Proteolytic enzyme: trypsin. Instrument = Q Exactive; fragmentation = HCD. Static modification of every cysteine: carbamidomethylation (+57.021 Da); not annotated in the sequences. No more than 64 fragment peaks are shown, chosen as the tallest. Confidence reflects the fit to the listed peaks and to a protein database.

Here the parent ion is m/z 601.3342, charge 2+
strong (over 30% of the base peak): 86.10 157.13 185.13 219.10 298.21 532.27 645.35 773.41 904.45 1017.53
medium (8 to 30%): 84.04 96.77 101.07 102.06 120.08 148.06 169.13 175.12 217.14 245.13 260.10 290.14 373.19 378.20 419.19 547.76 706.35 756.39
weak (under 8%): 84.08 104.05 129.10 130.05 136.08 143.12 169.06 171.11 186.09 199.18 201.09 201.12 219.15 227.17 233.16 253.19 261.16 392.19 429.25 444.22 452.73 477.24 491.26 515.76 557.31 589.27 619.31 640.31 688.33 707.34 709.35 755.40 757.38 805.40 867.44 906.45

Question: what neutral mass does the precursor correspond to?
First m/z − 1.00728, then × 2: 1200.654 Da.

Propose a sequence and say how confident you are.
{"ALLMQILEDR": "confident, 99%"}

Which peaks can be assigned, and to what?
E-H2O immonium (84.04); L/I immonium (86.10); Q immonium (101.07); E immonium (102.06); M immonium (104.05); a2 (157.13); y1 (175.12); b2 (185.13); LL-CO internal (199.18); LM-CO internal (217.14); LL internal (227.17); LM internal (245.13); MQ internal (260.10); y2 (290.14); b3 (298.21); LMQ internal (373.19); y6-H2O 2+ (378.20); y3 (419.19); b4 (429.25); y7-NH3 2+ (444.22); y7 2+ (452.73); y4 (532.27); b5 (557.31); y5 (645.35); y6-H2O (755.40); y6-NH3 (756.39); y6 (773.41); y7 (904.45); y8 (1017.53)

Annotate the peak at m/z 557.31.
It is b5 at m/z 557.31: the first 5 residues (ALLMQ), charge 1+.

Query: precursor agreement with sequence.
A theoretical m/z of 601.3341 puts the error at +0.2 ppm.

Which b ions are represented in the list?
b2, b3, b4 and b5.

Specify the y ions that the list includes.
y1, y2, y3, y4, y5, y6, y7 and y8.